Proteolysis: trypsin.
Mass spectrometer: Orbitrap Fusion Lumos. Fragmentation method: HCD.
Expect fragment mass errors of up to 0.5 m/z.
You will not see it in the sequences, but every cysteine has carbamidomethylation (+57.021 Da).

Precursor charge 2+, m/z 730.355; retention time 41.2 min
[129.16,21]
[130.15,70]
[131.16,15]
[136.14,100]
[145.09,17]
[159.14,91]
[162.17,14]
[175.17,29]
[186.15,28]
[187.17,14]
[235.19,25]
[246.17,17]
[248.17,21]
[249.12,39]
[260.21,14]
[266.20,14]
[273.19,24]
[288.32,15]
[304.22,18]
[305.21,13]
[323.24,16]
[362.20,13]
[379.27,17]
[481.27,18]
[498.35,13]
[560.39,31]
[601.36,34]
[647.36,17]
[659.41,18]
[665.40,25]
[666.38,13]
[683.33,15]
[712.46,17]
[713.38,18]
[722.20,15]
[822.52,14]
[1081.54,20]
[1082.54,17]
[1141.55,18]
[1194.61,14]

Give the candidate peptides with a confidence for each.
QHIFFADAPEER (prob. 0.99)

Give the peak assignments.
175.17: y1; 248.17: b2-H2O; 249.12: b2-NH3; 266.20: b2; 304.22: y2; 362.20: b3-NH3; 379.27: b3; 498.35: a4; 601.36: y5; 1081.54: y9; 1082.54: y9 13C; 1194.61: y10

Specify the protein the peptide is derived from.
Probable eukaryotic initiation factor 4A (Tb11.01.0610, Q384E1), residues 339 to 350.

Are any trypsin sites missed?
Zero.

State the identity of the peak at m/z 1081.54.
What appears at m/z 1081.54 is y9, namely the last 9 residues (FFADAPEER), charge 1+.